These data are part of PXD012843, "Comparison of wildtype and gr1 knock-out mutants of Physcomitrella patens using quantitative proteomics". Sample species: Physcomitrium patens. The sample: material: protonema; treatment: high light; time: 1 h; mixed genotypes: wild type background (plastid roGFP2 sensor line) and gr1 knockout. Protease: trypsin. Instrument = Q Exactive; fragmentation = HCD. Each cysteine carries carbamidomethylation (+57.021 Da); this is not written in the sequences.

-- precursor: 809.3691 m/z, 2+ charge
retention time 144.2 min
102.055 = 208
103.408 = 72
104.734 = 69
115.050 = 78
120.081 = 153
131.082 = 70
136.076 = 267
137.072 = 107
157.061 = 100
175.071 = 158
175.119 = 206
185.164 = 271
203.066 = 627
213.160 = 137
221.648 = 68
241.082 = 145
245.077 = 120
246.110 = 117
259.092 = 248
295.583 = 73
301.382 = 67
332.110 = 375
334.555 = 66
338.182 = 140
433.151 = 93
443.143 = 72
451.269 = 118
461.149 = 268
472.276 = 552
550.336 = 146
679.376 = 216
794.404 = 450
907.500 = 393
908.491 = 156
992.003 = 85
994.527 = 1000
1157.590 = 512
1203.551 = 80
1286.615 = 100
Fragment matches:
m/z 175.12: y1 +R
m/z 338.18: y2 +Y
m/z 451.27: y3 +I
m/z 550.34: y4 +V
m/z 679.38: y5 +E
m/z 794.40: y6 +D
m/z 907.50: y7 +L
m/z 994.53: y8 +S
m/z 1157.59: y9 +Y
m/z 1286.62: y10 +E
m/z 203.07: b2 +SD
m/z 332.11: b3 +E
m/z 461.15: b4 +E
m/z 443.14: b4-18
m/z 175.07: a2
m/z 185.16: int. VI-28
m/z 213.16: int. VI
m/z 241.08: int. EE-18
m/z 245.08: int. DE
m/z 259.09: int. EE
m/z 102.06: imm. E
m/z 136.08: imm. Y
Sequences that fit:
#1 SDEEYSLDEVIYR (prob. 99%)
Mods: none
Molecular formula: C70H104N16O28
Precursor mass error: +1.9 ppm
Matched intensity: 75%
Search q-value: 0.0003
Protein match: threonine synthase (LOC112285741, A0A2K1K7M9)
Location: 141-153